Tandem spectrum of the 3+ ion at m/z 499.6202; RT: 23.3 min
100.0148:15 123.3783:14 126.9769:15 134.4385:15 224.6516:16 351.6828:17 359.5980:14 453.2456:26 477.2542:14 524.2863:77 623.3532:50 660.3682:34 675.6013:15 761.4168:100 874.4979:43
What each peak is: 453.2456 -> b5 | 524.2863 -> b6 | 623.3532 -> b7 | 660.3682 -> y5 | 761.4168 -> y6 | 874.4979 -> y7
Best hit: PQGAVAVITIDREK - very likely, 90%
Modifications: none
Calculated mass: 1495.8358 Da
Error: +2.0 ppm
Matched intensity: 71%
Termini: one end was not made by the enzyme
Stretches of unproven order: P1-V5, I10-K14

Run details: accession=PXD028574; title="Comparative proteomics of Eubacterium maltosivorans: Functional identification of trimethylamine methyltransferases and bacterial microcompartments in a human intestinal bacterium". The sample was prepared from Eubacterium maltosivorans. Experimental condition: material: cells; medium: basal medium with 2.5 g/L peptone and 2.5 g/L yeast extract; treatment: carnitine; dose: 20 mM; time: late exponential phase. Proteins were cut into peptides with trypsin. The peptide ions were fragmented by HCD; the mass spectrometer was Orbitrap Exploris 480.